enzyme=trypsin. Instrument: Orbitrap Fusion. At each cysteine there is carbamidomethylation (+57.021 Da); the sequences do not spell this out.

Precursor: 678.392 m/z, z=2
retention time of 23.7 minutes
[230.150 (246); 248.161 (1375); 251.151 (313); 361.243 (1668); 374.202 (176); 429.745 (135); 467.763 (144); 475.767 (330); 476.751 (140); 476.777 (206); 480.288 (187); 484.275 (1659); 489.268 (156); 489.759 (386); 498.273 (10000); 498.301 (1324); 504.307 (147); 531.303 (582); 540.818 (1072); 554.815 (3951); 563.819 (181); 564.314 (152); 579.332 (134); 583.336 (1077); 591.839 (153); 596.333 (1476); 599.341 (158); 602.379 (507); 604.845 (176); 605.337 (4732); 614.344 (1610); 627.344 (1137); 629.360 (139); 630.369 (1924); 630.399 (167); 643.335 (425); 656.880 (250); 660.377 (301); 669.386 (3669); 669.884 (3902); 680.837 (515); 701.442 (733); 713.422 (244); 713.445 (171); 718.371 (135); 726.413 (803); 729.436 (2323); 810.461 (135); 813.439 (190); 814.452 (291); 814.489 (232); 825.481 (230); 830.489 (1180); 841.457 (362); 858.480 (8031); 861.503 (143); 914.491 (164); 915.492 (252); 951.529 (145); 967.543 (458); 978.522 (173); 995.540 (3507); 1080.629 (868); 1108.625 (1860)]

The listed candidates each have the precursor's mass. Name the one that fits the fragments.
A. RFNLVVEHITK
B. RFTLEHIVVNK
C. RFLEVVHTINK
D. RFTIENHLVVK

A fits best.

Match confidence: 99%
Identified fragments: y2-H2O (230.15), y2 (248.16), HI internal (251.15), y3 (361.24), b7^2 (429.75), y4-H2O (480.29), b8-H2O^2 (489.27), b8-NH3^2 (489.76), b8^2 (498.27), y4 (498.30), b4 (531.30), b9^2 (554.82), b10-H2O^2 (596.33), a5 (602.38), b10^2 (605.34), y5 (627.34), b5 (630.37), parent-H2O^2 (669.39), parent-NH3^2 (669.88), a6 (701.44), y6 (726.41), b6 (729.44), y7 (825.48), a7 (830.49), b7-NH3 (841.46), b7 (858.48), a8 (967.54), b8 (995.54), a9 (1080.63), b9 (1108.63)
Probably mixed in: IDVLTGIPHHPR, charge 2, m/z 677.88; its peaks: b6 (599.34), y5 (643.34), y7 (813.44), y8 (914.49)